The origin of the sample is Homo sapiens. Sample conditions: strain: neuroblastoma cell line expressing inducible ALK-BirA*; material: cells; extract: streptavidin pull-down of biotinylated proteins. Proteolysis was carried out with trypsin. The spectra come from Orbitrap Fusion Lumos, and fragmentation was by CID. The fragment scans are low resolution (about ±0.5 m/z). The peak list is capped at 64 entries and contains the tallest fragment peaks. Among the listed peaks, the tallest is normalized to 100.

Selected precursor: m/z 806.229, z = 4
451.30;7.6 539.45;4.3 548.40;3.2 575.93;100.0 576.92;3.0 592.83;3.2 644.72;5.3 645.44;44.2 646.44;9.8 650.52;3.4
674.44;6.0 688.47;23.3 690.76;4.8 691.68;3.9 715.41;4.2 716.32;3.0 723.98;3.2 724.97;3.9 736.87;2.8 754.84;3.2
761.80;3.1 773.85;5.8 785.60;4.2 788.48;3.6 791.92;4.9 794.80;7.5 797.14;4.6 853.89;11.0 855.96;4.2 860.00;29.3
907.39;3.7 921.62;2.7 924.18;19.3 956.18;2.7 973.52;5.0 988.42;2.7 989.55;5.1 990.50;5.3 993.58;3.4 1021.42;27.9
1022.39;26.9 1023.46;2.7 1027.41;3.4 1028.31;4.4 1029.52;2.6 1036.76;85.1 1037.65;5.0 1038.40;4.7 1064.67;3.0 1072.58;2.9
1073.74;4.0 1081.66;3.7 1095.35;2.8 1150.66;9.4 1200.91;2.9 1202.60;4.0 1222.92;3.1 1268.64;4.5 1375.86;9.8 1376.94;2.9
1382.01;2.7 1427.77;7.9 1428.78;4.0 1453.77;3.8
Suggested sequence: (tmtpro)-LK(tmtpro)GQDPGAPQLQSESK(tmtpro)PPK(tmtpro) (confidence 99%)
Mods: a TMTpro tag on the N-terminus, a TMTpro tag on K2, a TMTpro tag on K16 and a TMTpro tag on K19
Matched intensity: 64%
Bonds covered: 6 of 18
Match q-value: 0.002
Species: Homo sapiens
Observed mass: 3220.887 Da
Ion assignments: 575.93 b5(2+), 1036.76 y14(2+), 645.44 y3, 860.00 b16(3+), 1021.42 b14-NH3(2+), 688.47 b8(2+), 924.18 y11(2+), 853.89 b16-H2O(3+), 1375.86 b8, 646.44 y3 M+1, 1150.66 b5, 451.30 y1, 548.40 y2, 1376.94 b8 M+1, 921.62 b12(2+)